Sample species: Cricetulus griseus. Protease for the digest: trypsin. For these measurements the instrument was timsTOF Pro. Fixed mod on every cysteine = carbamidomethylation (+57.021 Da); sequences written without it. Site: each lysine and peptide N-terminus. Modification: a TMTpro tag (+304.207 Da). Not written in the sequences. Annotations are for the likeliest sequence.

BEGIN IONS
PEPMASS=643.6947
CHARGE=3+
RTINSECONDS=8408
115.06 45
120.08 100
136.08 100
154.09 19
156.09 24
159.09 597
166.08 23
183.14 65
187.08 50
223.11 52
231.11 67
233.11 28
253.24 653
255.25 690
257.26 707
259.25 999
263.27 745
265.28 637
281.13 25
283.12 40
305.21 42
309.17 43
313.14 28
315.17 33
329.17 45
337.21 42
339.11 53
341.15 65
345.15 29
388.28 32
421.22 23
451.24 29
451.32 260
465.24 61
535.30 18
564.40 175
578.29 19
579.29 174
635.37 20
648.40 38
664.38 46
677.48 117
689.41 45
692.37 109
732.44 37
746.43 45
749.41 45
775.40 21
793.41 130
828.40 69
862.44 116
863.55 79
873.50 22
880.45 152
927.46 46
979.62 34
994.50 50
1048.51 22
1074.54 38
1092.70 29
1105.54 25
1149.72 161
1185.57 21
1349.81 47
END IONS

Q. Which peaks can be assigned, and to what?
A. 451.32 y1, 564.40 y2, 677.48 y3, 863.55 y5, 465.24 b1, 579.29 b2, 692.37 b3, 793.41 b4, 880.45 b5, 775.40 b4-H2O, 862.44 b5-H2O, 1048.51 b6-H2O, 1105.54 b7-H2O, 664.38 a3, 159.09 Imm-W, 305.21 whole tag

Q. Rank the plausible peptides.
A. CNLTSWGELLK [almost certain]

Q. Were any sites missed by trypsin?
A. Zero.

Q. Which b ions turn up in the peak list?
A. b1, b2, b3, b4 and b5.

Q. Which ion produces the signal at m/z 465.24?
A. The m/z 465.24 peak is b1, meaning the first residue (C), charge 1+.